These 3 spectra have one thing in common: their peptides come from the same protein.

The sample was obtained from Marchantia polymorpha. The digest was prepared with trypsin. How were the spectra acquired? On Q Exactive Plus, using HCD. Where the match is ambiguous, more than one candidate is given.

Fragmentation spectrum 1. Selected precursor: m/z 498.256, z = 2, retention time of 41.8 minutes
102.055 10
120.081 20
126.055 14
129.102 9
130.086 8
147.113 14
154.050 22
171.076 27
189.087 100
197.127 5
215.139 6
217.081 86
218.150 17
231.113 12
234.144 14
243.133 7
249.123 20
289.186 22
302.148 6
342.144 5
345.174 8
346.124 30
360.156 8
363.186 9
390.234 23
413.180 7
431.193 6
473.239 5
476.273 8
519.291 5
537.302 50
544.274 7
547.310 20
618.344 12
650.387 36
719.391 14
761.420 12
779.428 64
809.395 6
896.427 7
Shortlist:
  SEEIFTAAK - 99%
Fragment ions:
ion	m/z
imm. E	102.055
imm. F	120.081
y1-H2O	129.102
y1-NH3	130.086
y1	147.113
a2	189.087
EI-CO internal	215.139
b2	217.081
y2	218.150
FT-H2O internal	231.113
EI internal	243.133
FT internal	249.123
y3	289.186
b3	346.124
y4	390.234
y5-H2O	519.291
y5	537.302
y6	650.387
y7-H2O	761.420
y7	779.428

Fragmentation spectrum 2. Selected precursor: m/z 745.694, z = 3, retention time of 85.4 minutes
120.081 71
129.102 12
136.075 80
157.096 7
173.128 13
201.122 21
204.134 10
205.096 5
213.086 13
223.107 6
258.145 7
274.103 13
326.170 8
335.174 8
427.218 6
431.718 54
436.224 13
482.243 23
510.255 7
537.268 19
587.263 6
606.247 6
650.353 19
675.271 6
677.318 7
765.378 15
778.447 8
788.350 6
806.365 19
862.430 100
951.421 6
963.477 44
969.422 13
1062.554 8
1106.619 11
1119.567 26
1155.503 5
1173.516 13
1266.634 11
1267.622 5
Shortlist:
  ISYGGAQEYFGVTPDITTMGK - 99%
Fragment ions:
ion	m/z
imm. F	120.081
y1-H2O	129.102
imm. Y	136.075
GV internal	157.096
a2	173.128
b2	201.122
y2	204.134
FG internal	205.096
PD internal	213.086
GVT internal	258.145
PDI internal	326.170
y3	335.174
TPDI internal	427.218
y8++	431.718
y4	436.224
y9++	482.243
y5	537.268
y6	650.353
b7	677.318
y7	765.378
b8-H2O	788.350
b8	806.365
y8	862.430
b9-H2O	951.421
y9	963.477
b9	969.422
y10	1062.554
y11	1119.567
b11-H2O	1155.503
b11	1173.516
y12	1266.634

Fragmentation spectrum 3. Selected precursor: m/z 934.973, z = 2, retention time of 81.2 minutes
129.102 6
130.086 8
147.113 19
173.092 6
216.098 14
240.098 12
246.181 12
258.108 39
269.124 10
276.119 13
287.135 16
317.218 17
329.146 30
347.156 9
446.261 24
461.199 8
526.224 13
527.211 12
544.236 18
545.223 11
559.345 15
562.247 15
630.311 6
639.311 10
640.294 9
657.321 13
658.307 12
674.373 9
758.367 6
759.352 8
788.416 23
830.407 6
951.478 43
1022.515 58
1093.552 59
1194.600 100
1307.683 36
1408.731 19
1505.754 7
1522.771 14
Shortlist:
  SSTANTLTAAYNDIEAVK - 90%
Fragment ions:
ion	m/z
y1-H2O	129.102
y1-NH3	130.086
y1	147.113
TA internal	173.092
NT internal	216.098
y2	246.181
b3-H2O	258.108
TAN-H2O internal	269.124
b3	276.119
TAN internal	287.135
y3	317.218
b4-H2O	329.146
b4	347.156
y4	446.261
b5	461.199
b6-H2O	544.236
b6-NH3	545.223
y5	559.345
b6	562.247
b7-H2O	657.321
b7-NH3	658.307
y6	674.373
b8-H2O	758.367
b8-NH3	759.352
y7	788.416
y8	951.478
y9	1022.515
y10	1093.552
y11	1194.600
y12	1307.683
y13	1408.731
y14-NH3	1505.754
y14	1522.771

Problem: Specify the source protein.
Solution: glutamate-1-semialdehyde 2,1-aminomutase (MARPO_0094s0038, A0A2R6WG96).

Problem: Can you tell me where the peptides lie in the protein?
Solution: SEEIFTAAK (61-69), SSTANTLTAAYNDIEAVK (228-245), ISYGGAQEYFGVTPDITTMGK (302-322).

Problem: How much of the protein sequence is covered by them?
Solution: 48/482 residues (10%).